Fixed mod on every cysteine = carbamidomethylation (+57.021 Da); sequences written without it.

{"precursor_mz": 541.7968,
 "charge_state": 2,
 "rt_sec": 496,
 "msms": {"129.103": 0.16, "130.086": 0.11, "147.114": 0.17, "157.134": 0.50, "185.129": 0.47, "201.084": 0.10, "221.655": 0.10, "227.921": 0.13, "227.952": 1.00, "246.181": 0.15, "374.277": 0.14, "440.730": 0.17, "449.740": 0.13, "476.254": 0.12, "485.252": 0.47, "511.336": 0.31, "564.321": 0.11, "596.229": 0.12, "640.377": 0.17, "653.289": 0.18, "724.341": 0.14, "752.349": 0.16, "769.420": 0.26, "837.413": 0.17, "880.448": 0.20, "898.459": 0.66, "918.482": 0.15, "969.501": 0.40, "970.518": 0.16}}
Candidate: LAEEEHKVK (99%)
Modifications: none | Molecular formula: C47H79N13O16 | Monoisotopic mass: 1081.5768 Da | Backbone bonds with an ion: 8 of 8 | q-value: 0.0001 | Source protein: Peptidyl-prolyl cis-trans isomerase FKBP4 (Fkbp4, P30416) | Residues: 418-426
Peak labels: 898.459 (y7+), 157.134 (a2+), 185.129 (b2+), 485.252 (y8++), 969.501 (y8+), 511.336 (y4+), 769.420 (y6+), 880.448 (y7-H2O+), 640.377 (y5+), 440.730 (y7-H2O++), 147.114 (y1+), 837.413 (b7+), 129.103 (y1-H2O+), 246.181 (y2+), 374.277 (y3+), 449.740 (y7++), 476.254 (y8-H2O++), 130.086 (y1-NH3+)

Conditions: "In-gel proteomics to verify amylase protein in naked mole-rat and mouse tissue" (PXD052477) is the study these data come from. Species listed for the study: Mus musculus and Heterocephalus glaber. Sample conditions: extract: in-gel tryptic digest. Proteins were proteolysed with trypsin. Instrument: Orbitrap Exploris 480, HCD.